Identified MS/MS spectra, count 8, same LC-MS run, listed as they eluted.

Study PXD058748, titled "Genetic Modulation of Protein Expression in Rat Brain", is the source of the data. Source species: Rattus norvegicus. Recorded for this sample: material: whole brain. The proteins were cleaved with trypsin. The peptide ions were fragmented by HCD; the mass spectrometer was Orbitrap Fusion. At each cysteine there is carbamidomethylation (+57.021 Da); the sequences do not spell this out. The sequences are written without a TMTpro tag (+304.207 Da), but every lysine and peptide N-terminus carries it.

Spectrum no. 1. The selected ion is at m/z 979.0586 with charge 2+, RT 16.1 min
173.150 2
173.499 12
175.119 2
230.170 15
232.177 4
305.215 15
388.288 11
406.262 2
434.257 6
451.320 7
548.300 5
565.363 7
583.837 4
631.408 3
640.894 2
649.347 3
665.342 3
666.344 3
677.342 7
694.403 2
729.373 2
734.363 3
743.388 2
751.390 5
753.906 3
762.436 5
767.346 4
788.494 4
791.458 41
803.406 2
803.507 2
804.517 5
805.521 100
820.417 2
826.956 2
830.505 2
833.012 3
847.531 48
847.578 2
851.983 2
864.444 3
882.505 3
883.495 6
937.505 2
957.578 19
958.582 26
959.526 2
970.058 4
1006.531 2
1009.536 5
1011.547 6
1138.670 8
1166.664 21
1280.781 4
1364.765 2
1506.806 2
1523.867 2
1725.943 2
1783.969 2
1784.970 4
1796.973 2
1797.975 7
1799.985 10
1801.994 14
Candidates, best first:
#1 ENEGKPENK: firm
Explained peaks: {"451.32": "y1", "565.36": "y2", "694.40": "y3", "791.46": "y4", "1280.78": "y6", "640.89": "y6^2+", "1523.87": "y8", "762.44": "y8^2+", "434.26": "b1", "548.30": "b2", "677.34": "b3", "734.36": "b4", "1166.66": "b5", "583.84": "b5^2+", "1506.81": "b8", "753.91": "b8^2+", "406.26": "a1", "649.35": "a3", "1138.67": "a5", "970.06": "p-H2O^2+", "305.22": "cleaved tag"}

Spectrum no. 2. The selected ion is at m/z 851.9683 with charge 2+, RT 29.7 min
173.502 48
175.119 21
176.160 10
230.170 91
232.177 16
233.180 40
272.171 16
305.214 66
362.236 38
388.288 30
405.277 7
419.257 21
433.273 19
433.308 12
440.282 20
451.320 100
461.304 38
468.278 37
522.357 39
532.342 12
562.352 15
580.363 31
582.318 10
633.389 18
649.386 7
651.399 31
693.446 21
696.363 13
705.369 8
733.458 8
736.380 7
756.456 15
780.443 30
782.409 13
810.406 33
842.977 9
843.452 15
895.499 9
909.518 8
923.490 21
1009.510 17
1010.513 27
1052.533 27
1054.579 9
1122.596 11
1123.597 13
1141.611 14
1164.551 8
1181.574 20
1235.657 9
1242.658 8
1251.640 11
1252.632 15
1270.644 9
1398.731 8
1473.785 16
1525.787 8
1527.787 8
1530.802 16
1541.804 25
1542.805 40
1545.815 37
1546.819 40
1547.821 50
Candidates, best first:
#1 YNNNLEEAK: firm
Explained peaks: {"451.32": "y1", "522.36": "y2", "651.40": "y3", "780.44": "y4", "1235.66": "y8", "468.28": "b1", "582.32": "b2", "696.36": "b3", "810.41": "b4", "923.49": "b5", "1052.53": "b6", "1181.57": "b7", "433.31": "y1-H2O", "633.39": "y3-H2O", "1164.55": "b7-NH3", "440.28": "a1", "782.41": "a4", "895.50": "a5", "843.45": "p-NH3^2+", "305.21": "cleaved tag"}

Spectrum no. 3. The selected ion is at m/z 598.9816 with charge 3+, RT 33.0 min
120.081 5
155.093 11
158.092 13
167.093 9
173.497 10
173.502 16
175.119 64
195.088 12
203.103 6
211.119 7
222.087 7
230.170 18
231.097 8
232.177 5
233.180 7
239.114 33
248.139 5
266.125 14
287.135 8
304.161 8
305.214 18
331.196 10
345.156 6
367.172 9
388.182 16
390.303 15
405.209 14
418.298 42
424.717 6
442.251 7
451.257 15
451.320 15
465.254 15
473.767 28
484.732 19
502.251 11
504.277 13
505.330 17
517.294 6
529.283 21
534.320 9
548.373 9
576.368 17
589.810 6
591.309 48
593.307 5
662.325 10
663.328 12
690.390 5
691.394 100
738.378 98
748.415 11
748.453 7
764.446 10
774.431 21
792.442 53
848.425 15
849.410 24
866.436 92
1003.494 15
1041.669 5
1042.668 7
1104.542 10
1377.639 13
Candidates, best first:
#1 ISADTHQFSVTER: firm
Explained peaks: {"175.12": "y1", "304.16": "y2", "405.21": "y3", "504.28": "y4", "591.31": "y5", "738.38": "y6", "866.44": "y7", "1003.49": "y8", "502.25": "y8^2+", "1104.54": "y9", "1377.64": "y12", "418.30": "b1", "505.33": "b2", "576.37": "b3", "691.39": "b4", "792.44": "b5", "465.25": "b6^2+", "529.28": "b7^2+", "158.09": "y1-NH3", "287.14": "y2-NH3", "388.18": "y3-NH3", "848.43": "y7-H2O", "849.41": "y7-NH3", "424.72": "y7-H2O^2+", "774.43": "b5-H2O", "390.30": "a1", "548.37": "a3", "764.45": "a5", "593.31": "p-NH3^3+", "203.10": "internal TE-CO", "211.12": "internal TH-CO", "231.10": "internal TE", "239.11": "internal TH", "266.13": "internal HQ", "367.17": "internal THQ", "120.08": "imm F", "305.21": "cleaved tag"}

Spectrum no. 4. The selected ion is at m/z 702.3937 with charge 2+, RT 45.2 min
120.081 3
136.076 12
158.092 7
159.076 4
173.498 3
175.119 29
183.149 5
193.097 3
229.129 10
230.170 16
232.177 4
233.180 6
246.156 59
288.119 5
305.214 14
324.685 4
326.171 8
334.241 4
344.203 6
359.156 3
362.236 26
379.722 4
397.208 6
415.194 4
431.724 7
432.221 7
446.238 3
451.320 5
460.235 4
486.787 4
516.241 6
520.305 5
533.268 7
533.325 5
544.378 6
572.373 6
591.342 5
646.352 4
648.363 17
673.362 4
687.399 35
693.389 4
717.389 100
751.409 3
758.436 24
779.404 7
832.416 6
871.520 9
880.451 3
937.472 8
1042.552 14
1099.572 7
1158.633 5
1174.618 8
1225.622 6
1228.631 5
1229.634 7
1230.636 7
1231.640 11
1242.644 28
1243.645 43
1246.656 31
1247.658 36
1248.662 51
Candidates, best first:
#1 GPIDAITGEAR: firm
Explained peaks: {"175.12": "y1", "246.16": "y2", "432.22": "y4", "533.27": "y5", "646.35": "y6", "717.39": "y7", "832.42": "y8", "1042.55": "y10", "362.24": "b1", "572.37": "b3", "687.40": "b4", "758.44": "b5", "871.52": "b6", "1158.63": "b9", "158.09": "y1-NH3", "229.13": "y2-NH3", "415.19": "y4-NH3", "516.24": "y5-NH3", "334.24": "a1", "544.38": "a3", "693.39": "p-H2O^2+", "159.08": "internal TG", "288.12": "internal TGE", "326.17": "internal PID", "359.16": "internal TGEA", "397.21": "internal PIDA", "305.21": "cleaved tag"}

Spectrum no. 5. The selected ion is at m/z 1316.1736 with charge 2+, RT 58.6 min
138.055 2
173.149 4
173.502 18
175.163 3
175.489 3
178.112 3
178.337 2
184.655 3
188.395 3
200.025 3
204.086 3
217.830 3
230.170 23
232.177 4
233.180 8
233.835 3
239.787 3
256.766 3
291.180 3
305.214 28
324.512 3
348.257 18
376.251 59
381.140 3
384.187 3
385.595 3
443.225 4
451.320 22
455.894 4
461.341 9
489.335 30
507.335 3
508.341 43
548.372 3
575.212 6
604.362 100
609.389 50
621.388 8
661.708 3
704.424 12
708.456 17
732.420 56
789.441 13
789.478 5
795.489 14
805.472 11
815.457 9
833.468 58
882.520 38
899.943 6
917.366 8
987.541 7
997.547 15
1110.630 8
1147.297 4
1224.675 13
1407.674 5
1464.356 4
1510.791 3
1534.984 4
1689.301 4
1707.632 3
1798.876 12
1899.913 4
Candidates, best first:
#1 ALDQTPGSSMDNLDSSVTGK: firm
Explained peaks: {"451.32": "y1", "508.34": "y2", "609.39": "y3", "708.46": "y4", "795.49": "y5", "882.52": "y6", "997.55": "y7", "1110.63": "y8", "1224.68": "y9", "1798.88": "y15", "899.94": "y15^2+", "1899.91": "y16", "376.25": "b1", "489.34": "b2", "604.36": "b3", "732.42": "b4", "833.47": "b5", "987.54": "b7", "1407.67": "b11", "815.46": "b5-H2O", "348.26": "a1", "461.34": "a2", "704.42": "a4", "805.47": "a5", "384.19": "internal QTPG", "575.21": "internal PGSSMD", "305.21": "cleaved tag"}

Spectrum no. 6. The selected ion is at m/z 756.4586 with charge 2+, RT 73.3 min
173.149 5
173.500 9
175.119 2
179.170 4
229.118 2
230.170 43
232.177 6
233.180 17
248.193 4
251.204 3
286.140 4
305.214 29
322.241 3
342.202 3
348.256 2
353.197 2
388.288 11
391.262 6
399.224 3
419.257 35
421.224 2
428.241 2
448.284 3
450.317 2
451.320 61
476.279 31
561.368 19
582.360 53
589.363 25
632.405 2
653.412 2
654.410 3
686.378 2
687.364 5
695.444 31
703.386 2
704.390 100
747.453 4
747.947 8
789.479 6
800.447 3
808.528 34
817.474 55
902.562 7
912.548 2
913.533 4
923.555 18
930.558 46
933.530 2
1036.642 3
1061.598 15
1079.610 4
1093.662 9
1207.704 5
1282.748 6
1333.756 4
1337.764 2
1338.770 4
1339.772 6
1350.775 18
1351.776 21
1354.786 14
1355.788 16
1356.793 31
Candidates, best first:
#1 NGIDLLMK: firm
Explained peaks: {"451.32": "y1", "582.36": "y2", "695.44": "y3", "808.53": "y4", "923.56": "y5", "1036.64": "y6", "1093.66": "y7", "419.26": "b1", "476.28": "b2", "589.36": "b3", "704.39": "b4", "817.47": "b5", "930.56": "b6", "1061.60": "b7", "686.38": "b4-H2O", "687.36": "b4-NH3", "800.45": "b5-NH3", "912.55": "b6-H2O", "913.53": "b6-NH3", "391.26": "a1", "448.28": "a2", "561.37": "a3", "789.48": "a5", "902.56": "a6", "747.45": "p-H2O^2+", "747.95": "p-NH3^2+", "229.12": "internal ID", "286.14": "internal GID", "342.20": "internal IDL", "399.22": "internal GIDL", "305.21": "cleaved tag"}

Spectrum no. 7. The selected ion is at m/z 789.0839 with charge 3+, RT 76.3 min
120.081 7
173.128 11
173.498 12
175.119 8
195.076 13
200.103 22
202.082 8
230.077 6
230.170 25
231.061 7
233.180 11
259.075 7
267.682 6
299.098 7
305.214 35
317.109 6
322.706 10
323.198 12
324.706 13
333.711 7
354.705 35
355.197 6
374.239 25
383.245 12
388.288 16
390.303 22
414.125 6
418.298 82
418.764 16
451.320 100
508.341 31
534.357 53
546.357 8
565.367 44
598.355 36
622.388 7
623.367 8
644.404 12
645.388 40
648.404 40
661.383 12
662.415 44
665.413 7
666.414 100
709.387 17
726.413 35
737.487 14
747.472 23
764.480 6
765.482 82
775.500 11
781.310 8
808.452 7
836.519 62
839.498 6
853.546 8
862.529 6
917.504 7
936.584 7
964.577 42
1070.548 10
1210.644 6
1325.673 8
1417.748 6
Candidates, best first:
#1 IFTVAQMDDNSIQM(+15.99)K: firm
Explained peaks: {"451.32": "y1", "598.36": "y2", "726.41": "y3", "839.50": "y4", "418.30": "b1", "565.37": "b2", "666.41": "b3", "765.48": "b4", "836.52": "b5", "964.58": "b6", "1210.64": "b8", "1325.67": "b9", "534.36": "y2-CH4SO", "662.42": "y3-CH4SO", "709.39": "y3-NH3", "355.20": "y3-NH3^2+", "775.50": "y4-CH4SO", "862.53": "y5-CH4SO", "648.40": "b3-H2O", "747.47": "b4-H2O", "390.30": "a1", "737.49": "a4", "936.58": "a6", "200.10": "internal AQ", "202.08": "internal NS", "230.08": "internal DN", "231.06": "internal DD", "299.10": "internal DNS-H2O", "317.11": "internal DNS", "120.08": "imm F", "305.21": "cleaved tag"}

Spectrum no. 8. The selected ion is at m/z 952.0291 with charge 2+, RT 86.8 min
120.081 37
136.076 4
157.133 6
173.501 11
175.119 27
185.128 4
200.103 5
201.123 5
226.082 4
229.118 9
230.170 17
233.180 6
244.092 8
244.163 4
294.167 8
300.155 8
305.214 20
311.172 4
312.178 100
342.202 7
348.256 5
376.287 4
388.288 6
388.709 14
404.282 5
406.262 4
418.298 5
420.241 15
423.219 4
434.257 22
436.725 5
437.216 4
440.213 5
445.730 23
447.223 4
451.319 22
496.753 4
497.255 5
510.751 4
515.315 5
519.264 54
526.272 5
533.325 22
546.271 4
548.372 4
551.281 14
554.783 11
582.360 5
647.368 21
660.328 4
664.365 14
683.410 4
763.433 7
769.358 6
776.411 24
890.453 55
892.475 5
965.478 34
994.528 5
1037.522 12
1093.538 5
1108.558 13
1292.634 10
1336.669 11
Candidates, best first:
#1 DMIVETLNTMK: good
Explained peaks: {"451.32": "y1", "582.36": "y2", "683.41": "y3", "420.24": "b1", "551.28": "b2", "664.37": "b3", "763.43": "b4", "892.48": "b5", "305.21": "cleaved tag"}